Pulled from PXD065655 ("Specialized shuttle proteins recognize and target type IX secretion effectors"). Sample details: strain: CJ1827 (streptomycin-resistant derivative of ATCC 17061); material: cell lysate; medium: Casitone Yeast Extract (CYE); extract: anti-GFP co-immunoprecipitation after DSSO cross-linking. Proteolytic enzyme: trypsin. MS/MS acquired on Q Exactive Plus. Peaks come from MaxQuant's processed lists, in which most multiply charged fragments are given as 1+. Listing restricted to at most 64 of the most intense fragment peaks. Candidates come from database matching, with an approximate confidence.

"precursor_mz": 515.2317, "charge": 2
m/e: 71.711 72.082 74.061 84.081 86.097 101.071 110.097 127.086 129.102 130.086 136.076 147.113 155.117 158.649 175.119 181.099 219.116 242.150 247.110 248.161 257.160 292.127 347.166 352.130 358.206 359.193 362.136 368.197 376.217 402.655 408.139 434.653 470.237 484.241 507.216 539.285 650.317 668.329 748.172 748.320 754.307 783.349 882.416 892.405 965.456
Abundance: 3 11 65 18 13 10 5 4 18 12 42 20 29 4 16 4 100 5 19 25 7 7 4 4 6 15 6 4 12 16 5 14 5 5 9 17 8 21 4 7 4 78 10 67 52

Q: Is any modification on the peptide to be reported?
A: Yes, list oxidation on M1.

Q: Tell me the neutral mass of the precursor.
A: By the relation M = (m/z − 1.00728) × 2, M is 1028.449 Da.

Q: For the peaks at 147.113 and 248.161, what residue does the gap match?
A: The separation is 101.048, consistent with threonine (T) at residue mass 101.048.

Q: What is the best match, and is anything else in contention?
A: M[Oxidation]VDEYQTK (99%)

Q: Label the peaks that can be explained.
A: y1 (147.113), y2 (248.161), y3 (376.217), y4 (539.285), y5 (668.329), y6 (783.349), y7 (882.416), b2 (247.110), b3 (362.136), y1-H2O (129.102), y1-NH3 (130.086), y3-H2O (358.206), y3-NH3 (359.193), y5-H2O (650.317), a2 (219.116), int. YQ (292.127), int. DEY (408.139), imm V (72.082), imm T (74.061), imm K-NH3 (84.081), imm Q (101.071), imm Y (136.076)

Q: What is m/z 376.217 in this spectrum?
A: The peak at m/z 376.217 belongs to y3, i.e. the last 3 residues (QTK), charge 1+.

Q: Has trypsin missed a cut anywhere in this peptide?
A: No, none.